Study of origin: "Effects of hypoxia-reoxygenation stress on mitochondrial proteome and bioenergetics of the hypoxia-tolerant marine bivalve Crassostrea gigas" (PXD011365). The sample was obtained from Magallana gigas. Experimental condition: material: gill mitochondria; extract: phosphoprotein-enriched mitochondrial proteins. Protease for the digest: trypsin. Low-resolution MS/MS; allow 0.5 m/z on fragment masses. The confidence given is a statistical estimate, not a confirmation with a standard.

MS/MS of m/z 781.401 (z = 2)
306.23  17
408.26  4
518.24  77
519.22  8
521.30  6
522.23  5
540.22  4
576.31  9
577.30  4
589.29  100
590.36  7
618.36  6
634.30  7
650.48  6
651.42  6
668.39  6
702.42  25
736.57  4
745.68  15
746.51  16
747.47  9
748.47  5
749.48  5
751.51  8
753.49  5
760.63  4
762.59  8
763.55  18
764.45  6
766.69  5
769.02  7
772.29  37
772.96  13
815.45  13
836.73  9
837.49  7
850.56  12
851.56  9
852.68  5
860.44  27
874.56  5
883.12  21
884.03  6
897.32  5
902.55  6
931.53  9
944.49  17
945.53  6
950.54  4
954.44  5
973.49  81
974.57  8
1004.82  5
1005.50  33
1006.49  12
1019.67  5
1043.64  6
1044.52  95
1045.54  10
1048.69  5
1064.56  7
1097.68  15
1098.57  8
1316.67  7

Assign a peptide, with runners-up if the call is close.
FLEEVELLAPDMR
Reliability: very strong
Other candidates: none

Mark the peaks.
589.29: y5, 1044.52: b9, 973.49: b8, 518.24: y4, 772.29: prec-H2O(2+), 860.44: b7, 702.42: y6, 944.49: y8, 306.23: y2, 815.45: y7, 1045.54: b9 13C, 974.57: b8 13C, 519.22: b4, 618.36: b5, 1043.64: y9, 408.26: y7(2+)

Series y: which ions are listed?
y2, y4, y5, y6, y7, y8 and y9.